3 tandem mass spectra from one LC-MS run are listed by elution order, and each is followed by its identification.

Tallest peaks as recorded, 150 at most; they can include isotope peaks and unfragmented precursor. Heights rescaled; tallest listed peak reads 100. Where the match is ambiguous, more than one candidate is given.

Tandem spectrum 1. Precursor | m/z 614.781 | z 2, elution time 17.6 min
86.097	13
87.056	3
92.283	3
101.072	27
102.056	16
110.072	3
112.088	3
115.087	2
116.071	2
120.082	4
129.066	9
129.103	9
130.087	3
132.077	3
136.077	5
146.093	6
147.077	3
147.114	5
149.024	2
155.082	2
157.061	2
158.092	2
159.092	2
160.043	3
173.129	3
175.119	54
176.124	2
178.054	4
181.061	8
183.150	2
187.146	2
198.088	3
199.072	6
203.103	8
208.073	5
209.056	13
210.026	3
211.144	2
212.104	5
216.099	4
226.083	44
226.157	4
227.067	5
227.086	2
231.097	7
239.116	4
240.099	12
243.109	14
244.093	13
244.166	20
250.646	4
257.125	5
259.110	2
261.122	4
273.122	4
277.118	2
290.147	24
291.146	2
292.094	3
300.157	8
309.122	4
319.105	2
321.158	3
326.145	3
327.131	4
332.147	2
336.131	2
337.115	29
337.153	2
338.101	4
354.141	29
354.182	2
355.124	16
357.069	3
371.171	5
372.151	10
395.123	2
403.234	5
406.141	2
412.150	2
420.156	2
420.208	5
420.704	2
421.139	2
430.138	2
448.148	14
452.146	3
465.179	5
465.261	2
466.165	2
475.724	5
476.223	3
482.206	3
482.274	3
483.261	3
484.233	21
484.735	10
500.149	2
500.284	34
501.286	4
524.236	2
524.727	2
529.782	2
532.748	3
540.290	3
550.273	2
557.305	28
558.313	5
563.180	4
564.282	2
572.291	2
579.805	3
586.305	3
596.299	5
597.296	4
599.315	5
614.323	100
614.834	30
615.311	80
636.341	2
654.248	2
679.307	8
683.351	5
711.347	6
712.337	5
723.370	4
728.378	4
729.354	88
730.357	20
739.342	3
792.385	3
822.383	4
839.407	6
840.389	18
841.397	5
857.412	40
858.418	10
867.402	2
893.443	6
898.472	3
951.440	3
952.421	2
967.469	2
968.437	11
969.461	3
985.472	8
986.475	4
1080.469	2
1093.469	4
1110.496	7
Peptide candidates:
#1 ENQQN(+0.98)GGPLDR, probability 0.95
Interpreted peaks: y7 729.35, y1 175.12, b2-H2O 226.08, y8 857.41, y4 500.28, b3-H2O 354.14, y5 557.31, immonium Q 101.07, y2 290.15, y9-H2O²⁺ 484.23, y7 iso1 730.36, y8-NH3 840.39, a1 102.06, b3-NH3 355.12, internal NQ 243.11, b2 244.09, immonium L/I 86.10, y9-NH3 968.44, b3 372.15, y8 iso1 858.42, y9-H2O²⁺ iso1 484.74, y9 985.47, y7-H2O 711.35, y8-H2O 839.41, y8-H2O²⁺ 420.21, y3 403.23, internal QQ 257.13, internal GGP 212.10, internal NQQ 371.17, b2-NH3 227.07, y8-NH3 iso1 841.40, y5 iso1 558.31, y2-NH3 273.12, y9 iso1 986.48, internal N(+0.98)GGP 327.13, a2 216.10, y4 iso1 501.29, immonium N 87.06, y4-H2O 482.27, y4-NH3 483.26, immonium R-NH3 112.09, b4-H2O 482.21, y1-NH3 158.09, y9-H2O 967.47, internal GP 155.08, internal PL-CO 183.15, b6-H2O 654.25, b2-H2O iso1 227.09, y1 iso1 176.12, internal PL 211.14

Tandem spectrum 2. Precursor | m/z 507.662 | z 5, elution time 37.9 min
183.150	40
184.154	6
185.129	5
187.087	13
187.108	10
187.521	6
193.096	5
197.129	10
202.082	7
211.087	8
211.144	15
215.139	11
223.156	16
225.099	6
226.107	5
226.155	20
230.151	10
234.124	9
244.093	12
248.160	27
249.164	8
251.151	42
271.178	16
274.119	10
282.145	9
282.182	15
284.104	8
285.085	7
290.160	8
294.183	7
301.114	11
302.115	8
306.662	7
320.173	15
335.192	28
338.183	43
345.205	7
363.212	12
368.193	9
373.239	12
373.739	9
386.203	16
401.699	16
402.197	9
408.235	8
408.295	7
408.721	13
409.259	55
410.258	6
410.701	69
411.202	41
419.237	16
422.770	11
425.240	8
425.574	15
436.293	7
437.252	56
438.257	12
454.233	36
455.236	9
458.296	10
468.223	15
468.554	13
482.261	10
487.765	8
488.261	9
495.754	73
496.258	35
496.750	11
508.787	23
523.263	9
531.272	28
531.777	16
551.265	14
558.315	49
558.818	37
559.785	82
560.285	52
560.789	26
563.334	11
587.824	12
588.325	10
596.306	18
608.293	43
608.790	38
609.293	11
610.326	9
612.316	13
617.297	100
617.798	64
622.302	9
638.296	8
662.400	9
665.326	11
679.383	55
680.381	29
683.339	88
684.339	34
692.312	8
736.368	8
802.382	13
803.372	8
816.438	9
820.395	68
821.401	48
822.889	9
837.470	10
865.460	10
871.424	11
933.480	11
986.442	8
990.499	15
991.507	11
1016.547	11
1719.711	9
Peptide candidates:
#1 VSLHPKPIAGDWN(+0.98)GAGLHSNFSTK, probability 0.90
Interpreted peaks: y12²⁺ 617.30, y6 683.34, y11²⁺ 559.79, y9²⁺ 495.75, y7²⁺ 410.70, y7 820.40, y12²⁺ iso1 617.80, b4 437.25, a4 409.26, y11²⁺ iso1 560.29, b11²⁺ 558.32, y7 iso1 821.40, internal SLH 338.18, y12-H2O²⁺ 608.29, internal LH 251.15, y7²⁺ iso1 411.20, internal PI-CO 183.15, y12-H2O²⁺ iso1 608.79, b11²⁺ iso1 558.82, internal PIAGD 454.23, y9²⁺ iso1 496.26, y6 iso1 684.34, y3 335.19, y10²⁺ 531.27, y2 248.16, y11²⁺ iso2 560.79, internal PK 226.16, y5 596.31, internal LH-CO 223.16, b4-H2O 419.24, y10²⁺ iso1 531.78, y7-H2O²⁺ 401.70, internal SLH-H2O 320.17, b3-H2O 282.18, internal PI 211.14, y9 990.50, y11-NH3²⁺ 551.27, y7-H2O 802.38, internal AGD 244.09, b4 iso1 438.26, internal HPK 363.21, y6-H2O 665.33, y9 iso1 991.51, y12-H2O²⁺ iso2 609.29, y8 933.48, internal N(+0.98)GAG 301.11, b2 187.11, internal DW-CO 274.12, y2-H2O 230.15, y4 482.26, y7-H2O²⁺ iso1 402.20, b6 662.40, internal PIAGD iso1 455.24, y7-NH3 803.37, y2 iso1 249.16, internal DW 302.12, internal PKPI 436.29, internal SN 202.08, a4 iso1 410.26, internal PI-CO iso1 184.15, internal HS 225.10, internal IA 185.13

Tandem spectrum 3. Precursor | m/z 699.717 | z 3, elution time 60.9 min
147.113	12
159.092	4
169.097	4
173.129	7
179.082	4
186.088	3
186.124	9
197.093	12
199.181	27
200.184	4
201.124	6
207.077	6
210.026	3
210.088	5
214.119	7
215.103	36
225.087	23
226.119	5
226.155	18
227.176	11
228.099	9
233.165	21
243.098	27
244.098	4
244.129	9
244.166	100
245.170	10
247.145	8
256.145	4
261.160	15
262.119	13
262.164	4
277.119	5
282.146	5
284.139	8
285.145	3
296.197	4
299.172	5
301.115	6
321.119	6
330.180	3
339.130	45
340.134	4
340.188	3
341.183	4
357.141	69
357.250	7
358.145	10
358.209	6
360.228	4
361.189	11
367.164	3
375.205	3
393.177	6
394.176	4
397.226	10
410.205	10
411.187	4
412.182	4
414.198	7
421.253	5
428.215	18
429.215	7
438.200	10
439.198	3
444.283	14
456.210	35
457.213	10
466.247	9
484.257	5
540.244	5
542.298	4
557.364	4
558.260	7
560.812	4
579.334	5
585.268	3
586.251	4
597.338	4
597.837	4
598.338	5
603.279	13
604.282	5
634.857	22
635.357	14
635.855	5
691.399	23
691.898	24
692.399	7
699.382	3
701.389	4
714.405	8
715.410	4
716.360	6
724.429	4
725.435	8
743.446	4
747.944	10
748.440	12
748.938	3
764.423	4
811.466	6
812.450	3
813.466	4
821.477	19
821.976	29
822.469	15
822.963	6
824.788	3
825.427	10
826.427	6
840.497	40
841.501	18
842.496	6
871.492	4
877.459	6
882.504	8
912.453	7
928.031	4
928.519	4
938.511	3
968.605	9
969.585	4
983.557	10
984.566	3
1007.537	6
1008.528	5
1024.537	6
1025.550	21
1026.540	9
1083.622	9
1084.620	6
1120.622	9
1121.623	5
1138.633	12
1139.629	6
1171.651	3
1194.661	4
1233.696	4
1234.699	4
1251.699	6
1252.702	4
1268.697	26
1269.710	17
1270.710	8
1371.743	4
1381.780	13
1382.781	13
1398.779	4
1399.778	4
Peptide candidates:
#1 (+26.02)-ESNVFIIGQDKPWISLPK, probability 0.90
Interpreted peaks: y2 244.17, b3 357.14, b3-H2O 339.13, y7 840.50, a2 215.10, b4 456.21, y14²⁺ iso1 821.98, internal II-CO 199.18, b2 243.10, y11 1268.70, y12²⁺ iso1 691.90, b2-H2O 225.09, y12²⁺ 691.40, y11²⁺ 634.86, internal FI-CO 233.17, y14²⁺ 821.48, a4 428.22, y2-H2O 226.16, y7 iso1 841.50, y11 iso1 1269.71, internal FI 261.16, y4 444.28, y11²⁺ iso1 635.36, y12 iso1 1382.78, y12 1381.78, b5 603.28, y13²⁺ iso1 748.44, y1 147.11, internal NVF 361.19, internal II 227.18, y2 iso1 245.17, y13²⁺ 747.94, b3 iso1 358.15, b4 iso1 457.21, b4-H2O 438.20, internal PWI 397.23, internal DK 244.13, y8 968.61, internal NV-CO 186.12, y9 1083.62, internal VF 247.15, y11 iso2 1270.71, internal PW 284.14, y6-H2O 725.44, internal IGQD 414.20, y12²⁺ iso2 692.40, internal IS-CO 173.13, y3 357.25, a4 iso1 429.22, internal NV 214.12, internal IS 201.12, b6 716.36, y9 iso1 1084.62, internal GQD 301.12, y11²⁺ iso2 635.86, internal IGQ 299.17, y10-NH3²⁺ iso1 598.34, internal PWIS 484.26, b5 iso1 604.28, b3-H2O iso1 340.13, internal VFI 360.23, y10-NH3²⁺ 597.84, internal FI iso1 262.16, y10-H2O²⁺ 597.34, y5 557.36, y16²⁺ 928.03, y6 743.45, y10-NH3 1194.66, b5-NH3 586.25, internal II-CO iso1 200.18, immonium W 159.09, internal PW-CO 256.15, internal DKP 341.18, y13²⁺ iso2 748.94, internal GQ 186.09, b5-H2O 585.27, internal PW iso1 285.15

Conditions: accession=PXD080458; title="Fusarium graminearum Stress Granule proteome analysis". The material is from Fusarium graminearum. Sample details: extract: stress granule-enriched fraction. Proteolysis was carried out with trypsin. Measurements were performed with Q Exactive as the instrument.